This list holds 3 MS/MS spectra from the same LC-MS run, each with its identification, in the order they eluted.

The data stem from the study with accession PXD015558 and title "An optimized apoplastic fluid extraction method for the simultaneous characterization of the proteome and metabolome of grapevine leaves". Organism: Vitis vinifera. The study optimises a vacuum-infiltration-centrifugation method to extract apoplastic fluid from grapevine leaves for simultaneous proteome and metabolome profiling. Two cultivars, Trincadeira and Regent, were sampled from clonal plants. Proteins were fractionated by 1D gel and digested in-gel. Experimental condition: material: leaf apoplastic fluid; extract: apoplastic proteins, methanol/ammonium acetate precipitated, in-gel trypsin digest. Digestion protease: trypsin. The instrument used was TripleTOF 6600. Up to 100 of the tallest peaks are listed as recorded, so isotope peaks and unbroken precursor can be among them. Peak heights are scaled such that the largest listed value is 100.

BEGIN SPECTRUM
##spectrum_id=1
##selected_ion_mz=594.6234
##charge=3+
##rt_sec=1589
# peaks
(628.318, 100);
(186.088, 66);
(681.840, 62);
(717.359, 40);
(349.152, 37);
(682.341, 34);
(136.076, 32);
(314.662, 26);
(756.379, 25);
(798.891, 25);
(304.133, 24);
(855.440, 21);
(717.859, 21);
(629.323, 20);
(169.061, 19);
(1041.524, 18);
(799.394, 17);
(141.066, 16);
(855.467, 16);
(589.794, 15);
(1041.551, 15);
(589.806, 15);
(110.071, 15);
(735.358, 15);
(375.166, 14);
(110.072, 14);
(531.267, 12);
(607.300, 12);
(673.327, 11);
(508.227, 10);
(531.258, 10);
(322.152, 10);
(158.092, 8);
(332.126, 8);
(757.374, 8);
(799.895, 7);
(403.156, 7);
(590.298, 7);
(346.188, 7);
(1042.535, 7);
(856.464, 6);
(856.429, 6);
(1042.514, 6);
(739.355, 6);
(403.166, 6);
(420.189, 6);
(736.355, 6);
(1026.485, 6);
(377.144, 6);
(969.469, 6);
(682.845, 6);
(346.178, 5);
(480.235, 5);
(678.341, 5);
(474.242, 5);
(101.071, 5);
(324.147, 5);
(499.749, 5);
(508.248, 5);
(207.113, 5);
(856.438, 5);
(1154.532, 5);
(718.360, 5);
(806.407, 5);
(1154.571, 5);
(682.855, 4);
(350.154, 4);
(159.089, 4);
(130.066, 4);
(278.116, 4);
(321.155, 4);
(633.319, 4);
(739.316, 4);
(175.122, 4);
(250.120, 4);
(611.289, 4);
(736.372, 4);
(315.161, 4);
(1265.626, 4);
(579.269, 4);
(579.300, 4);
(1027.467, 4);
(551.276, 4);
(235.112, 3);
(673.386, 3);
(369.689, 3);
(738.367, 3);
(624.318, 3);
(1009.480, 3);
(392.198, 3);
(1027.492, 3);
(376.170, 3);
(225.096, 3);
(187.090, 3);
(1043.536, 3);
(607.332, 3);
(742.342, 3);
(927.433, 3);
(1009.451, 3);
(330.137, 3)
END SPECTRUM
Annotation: y(1) at 175.122, y(3) at 346.188, y(4) at 474.242, y(5) at 531.267, y(6) at 628.318, y(6)²⁺ at 314.662, y(7) at 756.379, y(8) at 855.440, y(9) at 1041.524, y(10)²⁺ at 589.794, y(11) at 1265.626, y(11)²⁺ at 633.319, y(12)²⁺ at 681.840, y(13)²⁺ at 717.359, y(14)²⁺ at 798.891, b(2) at 186.088, b(3) at 349.152, b(4) at 420.189, b(8) at 927.433, b(9) at 1026.485, b(10) at 1154.532, y(6)-NH3 at 611.289, y(7)-NH3 at 739.355, y(11)-H2O²⁺ at 624.318, y(12)-NH3²⁺ at 673.327, b(2)-NH3 at 169.061, b(3)-NH3 at 332.126, b(4)-NH3 at 403.156, b(9)-NH3 at 1009.451, a(2) at 158.092, a(3) at 321.155, a(4) at 392.198, YA-CO internal at 207.113, SH internal at 225.096, YA internal at 235.112, NY-CO internal at 250.120, NY internal at 278.116, PSH internal at 322.152, HW internal at 324.147, PSHW internal at 508.227, HWVQ internal at 551.276, PSHWV internal at 607.300, PSHWVQ internal at 735.358, immonium Q at 101.071, immonium H at 110.071, immonium Y at 136.076, immonium W at 159.089, b(2) iso1 at 187.090, y(6)²⁺ iso1 at 315.161, b(3) iso1 at 350.154, y(10)²⁺ iso1 at 590.298, y(6) iso1 at 629.323, y(12)²⁺ iso1 at 682.341, y(12)²⁺ iso2 at 682.845, y(13)²⁺ iso1 at 717.859, y(13)²⁺ iso2 at 718.360, PSHWVQ internal iso1 at 736.355, PSHWVQ internal iso1 at 736.372, y(7) iso1 at 757.374, y(14)²⁺ iso1 at 799.394, y(14)²⁺ iso2 at 799.895, y(8) iso1 at 856.429, y(8) iso1 at 856.438, b(9) iso1 at 1027.492, y(9) iso1 at 1042.514, y(9) iso1 at 1042.535, y(9) iso2 at 1043.536
Best candidate: ANYAPSHWVQPGQGNR
P(correct): 99%
Runners-up: none

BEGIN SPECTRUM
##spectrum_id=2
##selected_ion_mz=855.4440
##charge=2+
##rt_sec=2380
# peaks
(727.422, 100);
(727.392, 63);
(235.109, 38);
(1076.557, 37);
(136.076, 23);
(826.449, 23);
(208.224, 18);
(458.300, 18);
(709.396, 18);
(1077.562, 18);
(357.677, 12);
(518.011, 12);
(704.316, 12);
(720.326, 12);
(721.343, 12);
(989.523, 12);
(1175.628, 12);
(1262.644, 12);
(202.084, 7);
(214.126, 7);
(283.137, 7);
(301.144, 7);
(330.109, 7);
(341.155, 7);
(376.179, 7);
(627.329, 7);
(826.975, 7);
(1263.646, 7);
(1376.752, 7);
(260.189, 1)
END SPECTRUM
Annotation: y(2) at 260.189, y(4) at 458.300, y(7) at 727.392, y(8) at 826.449, y(9) at 989.523, y(10) at 1076.557, y(11) at 1175.628, y(12) at 1262.644, y(13) at 1376.752, b(2) at 235.109, b(7) at 721.343, y(7)-H2O at 709.396, b(7)-NH3 at 704.316, NS internal at 202.084, VNS-H2O internal at 283.137, VNS internal at 301.144, immonium Y at 136.076, y(10) iso1 at 1077.562, y(12) iso1 at 1263.646
Best candidate: YAVNSVSYVPGDTPLK
P(correct): 99%
Runners-up: none

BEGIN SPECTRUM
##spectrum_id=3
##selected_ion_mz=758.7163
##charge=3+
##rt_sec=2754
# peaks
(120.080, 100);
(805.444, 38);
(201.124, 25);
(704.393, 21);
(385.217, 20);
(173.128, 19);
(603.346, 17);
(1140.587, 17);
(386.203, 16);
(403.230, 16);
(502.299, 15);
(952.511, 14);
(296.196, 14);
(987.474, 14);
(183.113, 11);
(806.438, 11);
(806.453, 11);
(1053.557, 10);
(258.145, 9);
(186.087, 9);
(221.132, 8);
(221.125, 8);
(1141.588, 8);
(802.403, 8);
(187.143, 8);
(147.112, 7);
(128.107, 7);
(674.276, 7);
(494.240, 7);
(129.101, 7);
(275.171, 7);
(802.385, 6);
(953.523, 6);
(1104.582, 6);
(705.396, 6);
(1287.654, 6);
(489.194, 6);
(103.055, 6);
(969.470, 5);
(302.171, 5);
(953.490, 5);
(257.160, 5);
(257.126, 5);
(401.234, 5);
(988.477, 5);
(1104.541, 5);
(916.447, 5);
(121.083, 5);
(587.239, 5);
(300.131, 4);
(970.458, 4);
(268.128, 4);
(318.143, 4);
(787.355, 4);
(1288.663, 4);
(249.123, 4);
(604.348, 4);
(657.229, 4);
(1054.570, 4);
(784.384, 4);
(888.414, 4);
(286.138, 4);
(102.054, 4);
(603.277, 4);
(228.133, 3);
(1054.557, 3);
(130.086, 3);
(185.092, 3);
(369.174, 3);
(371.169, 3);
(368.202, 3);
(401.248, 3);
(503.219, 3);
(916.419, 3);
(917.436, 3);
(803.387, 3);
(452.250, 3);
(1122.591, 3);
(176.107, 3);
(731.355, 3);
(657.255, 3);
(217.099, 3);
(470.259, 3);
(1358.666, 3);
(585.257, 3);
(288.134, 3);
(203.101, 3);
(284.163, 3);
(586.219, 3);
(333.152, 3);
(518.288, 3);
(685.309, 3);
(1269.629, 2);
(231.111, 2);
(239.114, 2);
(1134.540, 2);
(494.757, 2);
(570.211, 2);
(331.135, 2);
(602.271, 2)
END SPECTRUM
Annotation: y(1) at 147.112, y(2) at 275.171, y(3) at 403.230, y(4) at 502.299, y(5) at 603.346, y(6) at 704.393, y(7) at 805.444, y(8) at 952.511, y(9) at 1053.557, y(10) at 1140.587, y(11) at 1287.654, b(2) at 201.124, b(4) at 401.234, b(7) at 731.355, b(8) at 802.403, b(9) at 916.447, b(10) at 987.474, b(11) at 1134.540, y(1)-H2O at 129.101, y(1)-NH3 at 130.086, y(2)-H2O at 257.160, y(2)-NH3 at 258.145, y(3)-H2O at 385.217, y(3)-NH3 at 386.203, y(10)-H2O at 1122.591, b(2)-H2O at 183.113, b(3)-H2O at 296.196, b(5)-H2O at 470.259, b(8)-H2O at 784.384, b(10)-H2O at 969.470, b(10)-NH3 at 970.458, a(2) at 173.128, TT-H2O internal at 185.092, NA internal at 186.087, TT internal at 203.101, TF-CO internal at 221.125, VQ internal at 228.133, TF-H2O internal at 231.111, TF internal at 249.123, QQ internal at 257.126, TIS-H2O internal at 284.163, NAN internal at 300.131, TIS internal at 302.171, NAF internal at 333.152, NANA internal at 371.169, immonium E at 102.054, immonium F at 120.080, immonium F iso1 at 121.083, y(5) iso1 at 604.348, y(6) iso1 at 705.396, y(7) iso1 at 806.438, y(7) iso1 at 806.453, b(9) iso1 at 917.436, y(8) iso1 at 953.523, b(10) iso1 at 988.477, y(9) iso1 at 1054.557, y(9) iso1 at 1054.570, y(10) iso1 at 1141.588, y(11) iso1 at 1288.663
Best candidate: VTISSENANAFSTFTTTVQQK
P(correct): 99%
Runners-up: none